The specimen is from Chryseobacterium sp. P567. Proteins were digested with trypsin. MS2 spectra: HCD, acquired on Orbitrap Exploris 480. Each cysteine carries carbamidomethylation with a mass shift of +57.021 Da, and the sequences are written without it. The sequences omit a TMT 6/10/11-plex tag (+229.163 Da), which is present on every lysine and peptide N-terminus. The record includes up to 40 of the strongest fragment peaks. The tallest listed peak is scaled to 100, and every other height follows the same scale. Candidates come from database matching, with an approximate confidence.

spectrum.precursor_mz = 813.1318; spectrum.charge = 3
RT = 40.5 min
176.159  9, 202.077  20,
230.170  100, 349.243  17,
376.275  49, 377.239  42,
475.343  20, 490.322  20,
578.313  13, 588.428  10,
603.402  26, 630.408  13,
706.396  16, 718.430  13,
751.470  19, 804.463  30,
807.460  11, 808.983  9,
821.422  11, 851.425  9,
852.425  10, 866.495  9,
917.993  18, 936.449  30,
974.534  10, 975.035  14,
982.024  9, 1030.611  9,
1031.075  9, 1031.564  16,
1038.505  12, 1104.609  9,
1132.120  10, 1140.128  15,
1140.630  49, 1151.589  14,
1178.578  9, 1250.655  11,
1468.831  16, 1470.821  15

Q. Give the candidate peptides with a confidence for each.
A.
* FITDDDIEALKDQVK - very strong, 99%

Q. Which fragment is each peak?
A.
376.275  y1
475.343  y2
603.402  y3
718.430  y4
630.408  y7^2
751.470  y9^2
808.983  y10^2
866.495  y11^2
974.534  y13^2
1031.075  y14^2
377.239  b1
490.322  b2
706.396  b4
821.422  b5
936.449  b6
1178.578  b8
917.993  b12^2
982.024  b13^2
1031.564  b14^2
349.243  a1
807.460  parent-17^3
230.170  cleaved tag
975.035  y13^2 M+1

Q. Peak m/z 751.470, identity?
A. The ion at m/z 751.470 is y9^2, corresponding to the last 9 residues (IEALKDQVK), charge 2+.

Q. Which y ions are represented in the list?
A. y1, y2, y3, y4, y7, y9, y10, y11, y13 and y14.